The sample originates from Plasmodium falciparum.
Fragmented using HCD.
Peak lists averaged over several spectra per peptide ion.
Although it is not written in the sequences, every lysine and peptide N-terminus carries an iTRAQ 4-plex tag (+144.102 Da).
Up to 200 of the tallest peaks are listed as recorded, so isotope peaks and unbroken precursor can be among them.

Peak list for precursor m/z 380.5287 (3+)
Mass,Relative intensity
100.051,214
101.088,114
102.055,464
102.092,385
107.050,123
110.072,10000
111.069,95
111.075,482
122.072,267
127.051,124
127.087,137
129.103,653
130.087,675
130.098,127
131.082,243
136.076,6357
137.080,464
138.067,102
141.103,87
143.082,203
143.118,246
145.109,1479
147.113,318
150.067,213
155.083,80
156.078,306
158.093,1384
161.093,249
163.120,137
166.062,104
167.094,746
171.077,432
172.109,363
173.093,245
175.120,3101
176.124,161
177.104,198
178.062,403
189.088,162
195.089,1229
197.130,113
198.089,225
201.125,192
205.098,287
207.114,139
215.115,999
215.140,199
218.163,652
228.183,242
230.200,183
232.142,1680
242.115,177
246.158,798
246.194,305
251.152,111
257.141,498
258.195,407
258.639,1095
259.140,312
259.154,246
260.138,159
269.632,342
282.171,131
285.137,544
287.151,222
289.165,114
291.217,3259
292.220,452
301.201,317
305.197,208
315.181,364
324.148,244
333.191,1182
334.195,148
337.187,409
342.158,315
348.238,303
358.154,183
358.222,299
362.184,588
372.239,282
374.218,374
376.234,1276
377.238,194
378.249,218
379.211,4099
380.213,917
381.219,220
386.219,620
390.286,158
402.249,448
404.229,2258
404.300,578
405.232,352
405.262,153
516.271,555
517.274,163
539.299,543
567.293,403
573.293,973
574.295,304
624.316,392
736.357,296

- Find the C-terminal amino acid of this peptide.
  The residue is arginine (R).

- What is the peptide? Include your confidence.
  TSAYGHFGR
Estimated probability: 0.99

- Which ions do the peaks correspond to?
  110.07 immonium H | 136.08 immonium Y | 175.12 y1 | 404.23 b3 | 232.14 y2 | 145.11 whole tag | 158.09 y1-NH3 | 376.23 a3 | 195.09 internal-GH | 333.19 b2 | 258.64 y4²⁺ | 215.12 y2-NH3 | 573.29 y5 | 246.16 b1 | 167.09 internal-GH-CO | 218.16 a1 | 386.22 b3-H2O | 362.18 y3-NH3 | 516.27 y4 | 285.14 internal-HF | 539.30 a4 | 257.14 internal-HF-CO | 111.08 immonium H+i | 137.08 immonium Y+i | 567.29 b4 | 624.32 b5 | 315.18 b2-H2O | 405.23 b3+i | 342.16 internal-GHF | 259.14 y4²⁺+i | 574.30 y5+i | 736.36 y6 | 205.10 internal-FG | 287.15 y5²⁺ | 305.20 a2 | 177.10 internal-FG-CO | 377.24 a3+i | 358.15 internal-YGH | 517.27 y4+i | 176.12 y1+i | 334.20 b2+i

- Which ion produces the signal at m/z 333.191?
  Ion b2 is the peak at m/z 333.191: the first 2 residues (TS), charge 1+.